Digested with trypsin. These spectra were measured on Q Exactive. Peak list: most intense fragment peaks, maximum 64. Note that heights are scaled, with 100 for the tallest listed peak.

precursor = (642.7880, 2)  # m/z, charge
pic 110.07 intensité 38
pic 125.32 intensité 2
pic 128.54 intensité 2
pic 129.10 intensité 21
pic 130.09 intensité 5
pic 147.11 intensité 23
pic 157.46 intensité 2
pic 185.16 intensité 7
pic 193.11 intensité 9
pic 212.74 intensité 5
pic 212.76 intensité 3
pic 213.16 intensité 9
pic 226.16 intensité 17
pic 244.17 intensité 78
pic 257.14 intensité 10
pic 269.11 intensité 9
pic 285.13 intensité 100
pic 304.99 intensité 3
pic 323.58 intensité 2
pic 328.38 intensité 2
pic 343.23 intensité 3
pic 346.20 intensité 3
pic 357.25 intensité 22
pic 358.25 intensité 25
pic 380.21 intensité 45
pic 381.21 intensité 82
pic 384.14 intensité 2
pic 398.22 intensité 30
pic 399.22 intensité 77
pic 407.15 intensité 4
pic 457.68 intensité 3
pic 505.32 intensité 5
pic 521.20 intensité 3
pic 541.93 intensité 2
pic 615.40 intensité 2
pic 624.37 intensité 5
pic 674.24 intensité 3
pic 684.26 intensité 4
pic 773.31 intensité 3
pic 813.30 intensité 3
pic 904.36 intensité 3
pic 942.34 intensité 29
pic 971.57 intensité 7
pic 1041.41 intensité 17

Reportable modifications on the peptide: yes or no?
No, nothing to report.

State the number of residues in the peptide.
10 amino acid residues.

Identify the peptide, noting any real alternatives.
HMDHYEEVPK
P(correct): 99%

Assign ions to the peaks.
y1 at 147.11, y2 at 244.17, y3 at 343.23, b2 at 269.11, b3 at 384.14, b4 at 521.20, b5 at 684.26, b6 at 813.30, b6^2+ at 407.15, b7 at 942.34, b8 at 1041.41, y1-H2O at 129.10, y1-NH3 at 130.09, y2-H2O at 226.16, Imm-H at 110.07

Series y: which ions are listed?
y1, y2 and y3.